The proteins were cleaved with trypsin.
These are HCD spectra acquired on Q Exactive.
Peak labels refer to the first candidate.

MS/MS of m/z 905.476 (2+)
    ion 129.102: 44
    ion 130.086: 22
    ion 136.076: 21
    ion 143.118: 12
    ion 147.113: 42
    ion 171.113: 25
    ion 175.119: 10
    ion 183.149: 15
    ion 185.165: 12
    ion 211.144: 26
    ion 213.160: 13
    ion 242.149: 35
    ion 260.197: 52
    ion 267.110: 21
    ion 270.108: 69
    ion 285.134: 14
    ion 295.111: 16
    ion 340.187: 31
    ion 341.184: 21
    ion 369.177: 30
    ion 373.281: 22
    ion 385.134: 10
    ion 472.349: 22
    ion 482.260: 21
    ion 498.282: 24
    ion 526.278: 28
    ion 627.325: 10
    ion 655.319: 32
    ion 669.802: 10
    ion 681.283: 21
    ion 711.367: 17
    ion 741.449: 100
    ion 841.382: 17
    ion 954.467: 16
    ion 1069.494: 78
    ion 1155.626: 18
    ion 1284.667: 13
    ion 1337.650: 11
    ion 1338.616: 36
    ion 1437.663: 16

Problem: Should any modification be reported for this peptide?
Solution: No.

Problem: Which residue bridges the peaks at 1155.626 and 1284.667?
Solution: The peaks are 129.041 apart, matching glutamate (E) with residue mass 129.043.

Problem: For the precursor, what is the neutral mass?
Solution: 1808.937 Da, obtained as 2 × (m/z − 1.00728).

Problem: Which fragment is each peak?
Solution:
147.113  y1
260.197  y2
373.281  y3
472.349  y4
741.449  y7
1155.626  y11
1284.667  y12
711.367  y13++
171.113  b2
242.149  b3
526.278  b5
655.319  b6
841.382  b8
954.467  b9
1069.494  b10
669.802  b13++
1437.663  b14
129.102  y1-H2O
130.086  y1-NH3
143.118  a2
498.282  a5
627.325  a6
185.165  int VI-CO
213.160  int VI
267.110  int HE
270.108  int DPG
285.134  int FH
369.177  int PGDV
385.134  int DPGD
482.260  int PGDVI

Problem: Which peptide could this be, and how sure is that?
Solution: GLAFHEGELDPGDVILK [firm, 99%]

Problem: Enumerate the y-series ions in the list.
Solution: y1, y2, y3, y4, y7, y11, y12 and y13.

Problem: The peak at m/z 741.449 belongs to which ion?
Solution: For m/z 741.449, the assignment is y7: the last 7 residues (PGDVILK), charge 1+.